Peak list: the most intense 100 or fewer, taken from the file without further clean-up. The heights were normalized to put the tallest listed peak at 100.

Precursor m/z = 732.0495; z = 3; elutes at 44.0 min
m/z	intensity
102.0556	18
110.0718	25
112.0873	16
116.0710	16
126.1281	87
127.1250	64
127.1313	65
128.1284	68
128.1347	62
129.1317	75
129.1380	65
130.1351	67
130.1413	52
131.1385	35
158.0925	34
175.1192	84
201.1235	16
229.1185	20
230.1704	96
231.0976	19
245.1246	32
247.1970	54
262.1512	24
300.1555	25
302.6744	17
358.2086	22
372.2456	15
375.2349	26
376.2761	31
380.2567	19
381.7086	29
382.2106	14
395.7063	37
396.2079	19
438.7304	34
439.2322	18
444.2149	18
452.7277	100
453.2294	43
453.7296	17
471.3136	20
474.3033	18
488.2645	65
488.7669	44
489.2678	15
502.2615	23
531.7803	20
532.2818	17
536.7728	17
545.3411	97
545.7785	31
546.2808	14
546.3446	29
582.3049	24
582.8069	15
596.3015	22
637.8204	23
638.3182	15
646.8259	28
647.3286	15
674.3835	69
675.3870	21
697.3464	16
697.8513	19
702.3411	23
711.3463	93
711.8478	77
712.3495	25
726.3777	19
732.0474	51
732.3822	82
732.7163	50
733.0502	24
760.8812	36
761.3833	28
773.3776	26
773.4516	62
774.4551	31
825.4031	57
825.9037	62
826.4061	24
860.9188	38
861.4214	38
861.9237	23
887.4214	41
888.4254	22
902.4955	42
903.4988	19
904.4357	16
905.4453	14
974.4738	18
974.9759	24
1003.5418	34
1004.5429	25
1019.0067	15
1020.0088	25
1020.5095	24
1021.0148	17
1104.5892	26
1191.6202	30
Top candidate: (tmt)-W(diox)RGENVSTTEVEAVLSR
Probability: 90%
Could also be: none close
Modified residues: a TMT 6/10/11-plex tag on the N-terminus and dioxidation on W1
Calculated monoisotopic mass: 2193.1229 Da
Error: +1.7 ppm
Share of listed intensity explained: 81%
Observed mass: 2193.127 Da
Stretches of unproven order: W1-R2, G3-E4
Fragment annotation: 452.7277 = b5^2+; 545.3411 = y5; 230.1704 = cleaved tag; 711.3463 = b10^2+; 126.1281 = reporter; 175.1192 = y1; 732.3822 = precursor^3+ isotope; 711.8478 = b10^2+ isotope; 129.1317 = reporter; 674.3835 = y6; 128.1284 = reporter; 130.1351 = reporter; 129.1380 = reporter; 127.1313 = reporter; 127.1250 = reporter; 773.4516 = y7; 825.9037 = b12^2+ isotope; 128.1347 = reporter; 825.4031 = b12^2+; 130.1413 = reporter; 732.0474 = precursor^3+; 732.7163 = precursor^3+ 2nd isotope; 453.2294 = b5^2+ isotope; 902.4955 = y8; 887.4214 = b5-NH3; 861.4214 = b13^2+ isotope; 860.9188 = b13^2+; 395.7063 = b4^2+; 760.8812 = b11^2+; 131.1385 = reporter; 1003.5418 = y9; 158.0925 = y1-NH3; 245.1246 = y2-NH3; 774.4551 = y7 isotope; 545.7785 = b7^2+; 1191.6202 = y11; 546.3446 = y5 isotope; 646.8259 = b9^2+; 761.3833 = b11^2+ isotope; 773.3776 = b4-NH3; 1104.5892 = y10; 375.2349 = y3; 300.1555 = internal-VEA; 712.3495 = b10^2+ 2nd isotope; 1004.5429 = y9 isotope; 262.1512 = y2; 826.4061 = b12^2+ 2nd isotope; 733.0502 = precursor^3+ 3rd isotope; 702.3411 = b10-H2O^2+; 861.9237 = b13^2+ 2nd isotope; 502.2615 = b6^2+; 637.8204 = b9-H2O^2+; 888.4254 = b5-NH3 isotope; 596.3015 = b8^2+; 358.2086 = y3-NH3; 675.3870 = y6 isotope; 229.1185 = internal-EV; 231.0976 = internal-TE; 396.2079 = b4^2+ isotope; 903.4988 = y8 isotope; 726.3777 = precursor-NH3^3+; 444.2149 = b5-NH3^2+; 474.3033 = y4; 102.0556 = imm E; 453.7296 = b5^2+ 2nd isotope; 302.6744 = b2^2+; 536.7728 = b7-H2O^2+; 112.0873 = imm R-NH3; 201.1235 = internal-LS; 638.3182 = b9-H2O^2+ isotope; 647.3286 = b9^2+ isotope; 546.2808 = b7^2+ isotope

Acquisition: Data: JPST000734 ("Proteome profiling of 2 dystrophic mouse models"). The sample is from Mus musculus. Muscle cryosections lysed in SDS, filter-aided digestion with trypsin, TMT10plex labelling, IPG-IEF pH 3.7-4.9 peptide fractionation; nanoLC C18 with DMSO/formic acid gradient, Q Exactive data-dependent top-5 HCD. The sample: strain: C57BL/6 background; material: tibialis anterior muscle; health: mixed: healthy and Duchenne muscular dystrophy models; time: 16 weeks of age; multiplexed genotypes: wild type, mdx, mdx52 (3 mice each); fraction: IEF fraction 69. Peptides were produced with trypsin as the protease. The peptide ions were fragmented by HCD; the mass spectrometer was Q Exactive.